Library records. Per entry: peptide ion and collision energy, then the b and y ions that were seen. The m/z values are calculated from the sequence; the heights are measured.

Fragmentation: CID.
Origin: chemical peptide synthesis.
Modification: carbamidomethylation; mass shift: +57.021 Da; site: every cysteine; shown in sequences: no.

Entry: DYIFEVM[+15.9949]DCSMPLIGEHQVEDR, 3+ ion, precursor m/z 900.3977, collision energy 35
<pre>
- mz 279.10; abundance 5; annotation b2
- mz 290.15; abundance 1; annotation y2
- mz 392.18; abundance 10; annotation b3
- mz 419.19; abundance 1; annotation y3
- mz 485.22; abundance 6; annotation y8 2+
- mz 539.25; abundance 4; annotation b4
- mz 541.76; abundance 1; annotation y9 2+
- mz 646.83; abundance 27; annotation y11 2+
- mz 668.29; abundance 9; annotation b5
- mz 712.35; abundance 6; annotation y12 2+
- mz 755.87; abundance 5; annotation y13 2+
- mz 767.36; abundance 25; annotation b6
- mz 783.37; abundance 2; annotation y6
- mz 835.88; abundance 13; annotation y14 2+
- mz 893.40; abundance 4; annotation y15 2+
- mz 914.40; abundance 3; annotation b7
- mz 966.92; abundance 55; annotation y16 2+
- mz 969.44; abundance 5; annotation y8
- mz 1016.45; abundance 56; annotation y17 2+
- mz 1029.42; abundance 2; annotation b8
- mz 1080.97; abundance 56; annotation y18 2+
- mz 1082.52; abundance 3; annotation y9
- mz 1154.51; abundance 100; annotation y19 2+
- mz 1189.45; abundance 1; annotation b9
- mz 1205.52; abundance 2; annotation b20 2+
- mz 1211.05; abundance 10; annotation y20 2+
- mz 1276.49; abundance 1; annotation b10
- mz 1292.66; abundance 2; annotation y11
- mz 1407.53; abundance 3; annotation b11
</pre>

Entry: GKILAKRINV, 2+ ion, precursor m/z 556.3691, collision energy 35
<pre>
- mz 186.12; abundance 18; annotation b2
- mz 232.13; abundance 4; annotation y2
- mz 242.17; abundance 4; annotation b5 2+
- mz 299.21; abundance 29; annotation b3
- mz 315.21; abundance 4; annotation y5 2+
- mz 345.21; abundance 4; annotation y3
- mz 350.73; abundance 4; annotation y6 2+
- mz 384.27; abundance 18; annotation b7 2+
- mz 407.27; abundance 10; annotation y7 2+
- mz 412.29; abundance 24; annotation b4
- mz 440.81; abundance 22; annotation b8 2+
- mz 463.81; abundance 86; annotation y8 2+
- mz 483.33; abundance 39; annotation b5
- mz 497.83; abundance 100; annotation b9 2+
- mz 501.31; abundance 33; annotation y4
- mz 527.86; abundance 61; annotation y9 2+
- mz 611.42; abundance 14; annotation b6
- mz 629.41; abundance 35; annotation y5
- mz 700.45; abundance 82; annotation y6
- mz 767.53; abundance 14; annotation b7
- mz 813.53; abundance 80; annotation y7
- mz 880.61; abundance 12; annotation b8
- mz 926.61; abundance 29; annotation y8
</pre>

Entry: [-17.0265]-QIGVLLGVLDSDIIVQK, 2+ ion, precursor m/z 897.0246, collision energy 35
<pre>
- mz 275.17; abundance 7; annotation y2
- mz 374.24; abundance 33; annotation y3
- mz 381.21; abundance 22; annotation b4
- mz 459.25; abundance 1; annotation y8 2+
- mz 487.32; abundance 27; annotation y4
- mz 494.30; abundance 46; annotation b5
- mz 515.79; abundance 2; annotation y9 2+
- mz 565.33; abundance 2; annotation y10 2+
- mz 593.84; abundance 2; annotation y11 2+
- mz 600.41; abundance 6; annotation y5
- mz 607.38; abundance 43; annotation b6
- mz 650.38; abundance 4; annotation y12 2+
- mz 664.40; abundance 41; annotation b7
- mz 706.92; abundance 15; annotation y13 2+
- mz 715.43; abundance 19; annotation y6
- mz 756.46; abundance 5; annotation y14 2+
- mz 763.47; abundance 67; annotation b8
- mz 784.97; abundance 13; annotation y15 2+
- mz 802.47; abundance 17; annotation y7
- mz 841.51; abundance 16; annotation y16 2+
- mz 876.56; abundance 33; annotation b9
- mz 917.49; abundance 53; annotation y8
- mz 991.58; abundance 4; annotation b10
- mz 1030.58; abundance 100; annotation y9
- mz 1078.61; abundance 9; annotation b11
- mz 1129.65; abundance 10; annotation y10
- mz 1186.67; abundance 77; annotation y11
- mz 1193.64; abundance 7; annotation b12
- mz 1299.75; abundance 19; annotation y12
- mz 1306.73; abundance 27; annotation b13
- mz 1412.84; abundance 6; annotation y13
- mz 1419.81; abundance 45; annotation b14
- mz 1518.88; abundance 29; annotation b15
- mz 1646.94; abundance 3; annotation b16
</pre>

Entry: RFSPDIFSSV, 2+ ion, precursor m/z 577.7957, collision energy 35
<pre>
- mz 205.12; abundance 23; annotation y2
- mz 292.15; abundance 25; annotation y3
- mz 304.18; abundance 8; annotation b2
- mz 391.21; abundance 13; annotation b3
- mz 432.22; abundance 34; annotation b7 2+
- mz 439.22; abundance 60; annotation y4
- mz 475.74; abundance 23; annotation b8 2+
- mz 488.26; abundance 11; annotation b4
- mz 519.26; abundance 47; annotation b9 2+
- mz 552.30; abundance 6; annotation y5
- mz 603.29; abundance 8; annotation b5
- mz 716.37; abundance 100; annotation b6
- mz 764.38; abundance 9; annotation y7
- mz 851.41; abundance 2; annotation y8
- mz 863.44; abundance 75; annotation b7
- mz 950.47; abundance 51; annotation b8
- mz 1037.51; abundance 11; annotation b9
</pre>

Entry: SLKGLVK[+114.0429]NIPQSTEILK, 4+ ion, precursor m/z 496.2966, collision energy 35
<pre>
- mz 147.11; abundance 2; annotation y1
- mz 187.14; abundance 3; annotation y3 2+
- mz 201.12; abundance 13; annotation b2
- mz 250.17; abundance 1; annotation b5 2+
- mz 251.67; abundance 1; annotation y4 2+
- mz 260.20; abundance 5; annotation y2
- mz 299.70; abundance 17; annotation b6 2+
- mz 302.19; abundance 4; annotation y5 2+
- mz 318.86; abundance 1; annotation b8 3+
- mz 329.22; abundance 7; annotation b3
- mz 345.71; abundance 10; annotation y6 2+
- mz 356.56; abundance 16; annotation b9 3+
- mz 373.28; abundance 11; annotation y3
- mz 386.24; abundance 4; annotation b4
- mz 388.91; abundance 22; annotation b10 3+
- mz 409.73; abundance 8; annotation y7 2+
- mz 420.77; abundance 38; annotation b7 2+
- mz 431.59; abundance 83; annotation b11 3+
- mz 458.26; abundance 78; annotation y8 2+
- mz 460.61; abundance 30; annotation b12 3+
- mz 462.26; abundance 13; annotation y11 3+
- mz 477.79; abundance 97; annotation b8 2+
- mz 495.29; abundance 1; annotation y12 3+
- mz 499.32; abundance 5; annotation b5
- mz 502.32; abundance 9; annotation y4
- mz 514.80; abundance 14; annotation y9 2+
- mz 532.98; abundance 10; annotation y13 3+
- mz 534.33; abundance 100; annotation b9 2+
- mz 537.30; abundance 6; annotation b14 3+
- mz 551.99; abundance 11; annotation y14 3+
- mz 571.82; abundance 28; annotation y10 2+
- mz 575.00; abundance 10; annotation b15 3+
- mz 582.86; abundance 17; annotation b10 2+
- mz 594.69; abundance 28; annotation y15 3+
- mz 598.39; abundance 49; annotation b6
- mz 603.37; abundance 37; annotation y5
- mz 612.69; abundance 18; annotation b16 3+
- mz 632.38; abundance 7; annotation y16 3+
- mz 646.89; abundance 22; annotation b11 2+
- mz 690.40; abundance 75; annotation y6
- mz 692.89; abundance 45; annotation y11 2+
- mz 740.93; abundance 4; annotation b13 2+
- mz 742.43; abundance 5; annotation y12 2+
- mz 798.97; abundance 1; annotation y13 2+
- mz 805.45; abundance 9; annotation b14 2+
- mz 818.46; abundance 7; annotation y7
- mz 827.48; abundance 2; annotation y14 2+
- mz 840.53; abundance 2; annotation b7
- mz 861.99; abundance 7; annotation b15 2+
- mz 915.51; abundance 11; annotation y8
- mz 1067.66; abundance 2; annotation b9
</pre>

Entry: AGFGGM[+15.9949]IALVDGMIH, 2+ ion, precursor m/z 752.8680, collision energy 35
<pre>
- mz 269.16; abundance 5; annotation y2
- mz 333.16; abundance 2; annotation b4
- mz 390.18; abundance 3; annotation b5
- mz 400.20; abundance 3; annotation y3
- mz 457.22; abundance 27; annotation y4
- mz 484.77; abundance 1; annotation y9 2+
- mz 537.21; abundance 10; annotation b6
- mz 558.28; abundance 5; annotation y10 2+
- mz 572.25; abundance 70; annotation y5
- mz 586.79; abundance 7; annotation y11 2+
- mz 615.30; abundance 3; annotation y12 2+
- mz 650.30; abundance 28; annotation b7
- mz 671.32; abundance 65; annotation y6
- mz 688.84; abundance 24; annotation y13 2+
- mz 717.35; abundance 8; annotation y14 2+
- mz 721.33; abundance 63; annotation b8
- mz 784.40; abundance 60; annotation y7
- mz 834.42; abundance 29; annotation b9
- mz 855.44; abundance 100; annotation y8
- mz 933.49; abundance 37; annotation b10
- mz 968.52; abundance 38; annotation y9
- mz 1048.51; abundance 19; annotation b11
- mz 1105.53; abundance 3; annotation b12
- mz 1115.56; abundance 11; annotation y10
- mz 1172.58; abundance 12; annotation y11
- mz 1229.60; abundance 13; annotation y12
- mz 1236.58; abundance 7; annotation b13
- mz 1349.66; abundance 13; annotation b14
</pre>

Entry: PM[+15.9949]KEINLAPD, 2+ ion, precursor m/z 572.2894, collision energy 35
<pre>
- mz 231.10; abundance 60; annotation y2
- mz 245.10; abundance 1; annotation b2
- mz 302.13; abundance 7; annotation y3
- mz 373.19; abundance 2; annotation b3
- mz 457.24; abundance 8; annotation b8 2+
- mz 502.23; abundance 1; annotation b4
- mz 505.77; abundance 8; annotation b9 2+
- mz 529.26; abundance 2; annotation y5
- mz 615.32; abundance 5; annotation b5
- mz 729.36; abundance 3; annotation b6
- mz 842.44; abundance 11; annotation b7
- mz 899.48; abundance 3; annotation y8
- mz 913.48; abundance 100; annotation b8
</pre>